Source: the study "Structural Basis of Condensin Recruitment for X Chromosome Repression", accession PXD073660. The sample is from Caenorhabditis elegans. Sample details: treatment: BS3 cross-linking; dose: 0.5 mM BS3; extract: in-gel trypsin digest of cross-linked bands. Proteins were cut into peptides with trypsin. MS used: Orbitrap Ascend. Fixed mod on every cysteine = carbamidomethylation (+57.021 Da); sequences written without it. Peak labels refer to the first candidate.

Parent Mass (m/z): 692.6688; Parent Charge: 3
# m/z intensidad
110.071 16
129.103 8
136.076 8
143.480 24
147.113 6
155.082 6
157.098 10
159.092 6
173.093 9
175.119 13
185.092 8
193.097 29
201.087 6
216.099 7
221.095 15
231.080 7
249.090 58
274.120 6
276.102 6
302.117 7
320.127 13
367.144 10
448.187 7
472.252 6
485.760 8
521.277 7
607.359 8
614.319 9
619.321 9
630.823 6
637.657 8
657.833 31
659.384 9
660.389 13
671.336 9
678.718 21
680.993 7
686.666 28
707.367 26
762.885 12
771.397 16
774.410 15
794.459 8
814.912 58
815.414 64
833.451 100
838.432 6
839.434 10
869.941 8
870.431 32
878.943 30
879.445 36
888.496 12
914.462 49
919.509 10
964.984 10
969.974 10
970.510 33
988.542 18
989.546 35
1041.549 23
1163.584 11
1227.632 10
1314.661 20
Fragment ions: y6 (833.451) | y13++ isotope (815.414) | b2 (249.090) | y13++ (814.912) | y15++ (914.462) | y14++ isotope (879.445) | y7 (970.510) | y14-NH3++ (870.431) | y10++ (657.833) | y14++ (878.943) | prec-H2O+++ (686.666) | y11++ (707.367) | y8 (1041.549) | y10 (1314.661) | y12++ (771.397) | Imm-H (110.071) | a2 (221.095) | y1 (175.119) | b3 (320.127) | y12-NH3++ (762.885) | y9 (1227.632) | y16++ (964.984) | y9++ (614.319) | internal TA (173.093) | prec-CH4SO+++ (671.336) | b2-CH4SO (185.092) | Imm-Y (136.076) | y4 (607.359) | y7++ (485.760) | y14-H2O++ (869.941) | internal QS (216.099) | b3-H2O (302.117) | b2-H2O (231.080) | y8++ (521.277) | b4 (448.187) | internal SW (274.120) | Imm-W (159.092) | internal TA-H2O (155.082)
Matches:
* M[+15.9949]TAQSQVSWAHPEYIK[+27.9949]R, probability 80%